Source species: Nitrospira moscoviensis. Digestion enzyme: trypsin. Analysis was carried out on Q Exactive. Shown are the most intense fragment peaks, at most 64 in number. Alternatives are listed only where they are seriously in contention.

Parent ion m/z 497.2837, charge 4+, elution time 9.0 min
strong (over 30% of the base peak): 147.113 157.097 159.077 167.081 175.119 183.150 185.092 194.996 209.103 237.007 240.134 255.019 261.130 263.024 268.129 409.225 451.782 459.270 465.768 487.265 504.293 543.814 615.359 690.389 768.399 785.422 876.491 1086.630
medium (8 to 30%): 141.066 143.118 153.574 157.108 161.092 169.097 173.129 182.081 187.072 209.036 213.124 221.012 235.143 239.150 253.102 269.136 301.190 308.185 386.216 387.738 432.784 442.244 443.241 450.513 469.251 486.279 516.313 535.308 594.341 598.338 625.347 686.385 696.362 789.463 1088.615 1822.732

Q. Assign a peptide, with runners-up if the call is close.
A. RAASTKPSTPLSVTRTNAK [very high]

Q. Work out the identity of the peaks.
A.
147.113	y1
308.185	b6++
386.216	b4
459.270	a5
469.251	b5-H2O
487.265	b5
535.308	y10-NH3++
543.814	y10++
594.341	y11++
598.338	b6-NH3
615.359	b6
686.385	y13++
690.389	y6
789.463	y7
876.491	y8
1086.630	y10

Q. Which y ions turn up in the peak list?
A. y1, y6, y7, y8, y10, y11 and y13.

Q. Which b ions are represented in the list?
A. b4, b5 and b6.

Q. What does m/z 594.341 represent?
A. The peak at m/z 594.341 belongs to y11++, i.e. the last 11 residues (TPLSVTRTNAK), charge 2+.